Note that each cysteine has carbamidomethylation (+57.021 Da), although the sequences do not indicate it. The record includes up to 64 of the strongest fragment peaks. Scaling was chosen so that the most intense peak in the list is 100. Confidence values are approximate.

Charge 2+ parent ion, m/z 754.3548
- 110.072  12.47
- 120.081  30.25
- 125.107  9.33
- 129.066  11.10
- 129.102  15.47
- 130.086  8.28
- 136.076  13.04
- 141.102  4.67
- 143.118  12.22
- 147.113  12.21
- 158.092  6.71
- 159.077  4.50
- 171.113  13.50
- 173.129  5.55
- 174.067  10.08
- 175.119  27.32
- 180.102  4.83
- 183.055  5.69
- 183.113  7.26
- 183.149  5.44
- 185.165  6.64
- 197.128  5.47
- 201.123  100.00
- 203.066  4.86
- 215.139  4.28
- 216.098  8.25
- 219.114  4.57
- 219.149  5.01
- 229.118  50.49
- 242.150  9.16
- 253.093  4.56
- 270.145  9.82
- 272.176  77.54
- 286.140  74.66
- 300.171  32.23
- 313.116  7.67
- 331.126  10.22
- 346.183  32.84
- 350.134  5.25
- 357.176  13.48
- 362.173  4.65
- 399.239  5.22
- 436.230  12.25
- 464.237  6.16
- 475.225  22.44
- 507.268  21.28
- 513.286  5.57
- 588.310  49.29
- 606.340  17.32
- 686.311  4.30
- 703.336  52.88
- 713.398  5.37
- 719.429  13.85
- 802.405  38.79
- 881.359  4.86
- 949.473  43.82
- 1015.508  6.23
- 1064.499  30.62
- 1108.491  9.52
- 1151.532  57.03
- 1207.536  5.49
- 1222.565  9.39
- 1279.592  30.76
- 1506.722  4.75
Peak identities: 175.119 -> y1; 346.183 -> y3; 475.225 -> y4; 588.310 -> y5; 703.336 -> y6; 802.405 -> y7; 949.473 -> y8; 1064.499 -> y9; 1151.532 -> y10; 1222.565 -> y11; 1279.592 -> y12; 229.118 -> b2; 286.140 -> b3; 357.176 -> b4; 158.092 -> y1-NH3; 686.311 -> y6-NH3; 201.123 -> a2; 129.066 -> int. GA; 143.118 -> int. LG-CO; 159.077 -> int. AS; 171.113 -> int. LG; 203.066 -> int. SD; 216.098 -> int. GAS; 242.150 -> int. LGA; 331.126 -> int. GASD; 350.134 -> int. SDF; 362.173 -> int. DFV; 120.081 -> immonium F
Sequences that fit: {"DLGASDFVDIEGNR": "99%"}
Modifications: none
Calculated monoisotopic mass: 1506.6951 Da
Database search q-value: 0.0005
Precursor neutral mass: 1506.695 Da

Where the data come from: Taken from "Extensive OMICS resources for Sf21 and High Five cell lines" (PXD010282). Organisms in this study: Spodoptera frugiperda and Trichoplusia ni. Sample conditions: strain: Sf21; material: cells; extract: tryptic peptides, high pH reversed-phase prefractionated; method: MaxQuant Andromeda peak list, HCD FTMS. The proteins were cleaved with trypsin. Processing: isotope clusters collapsed and converted to charge 1; other peaks left as measured.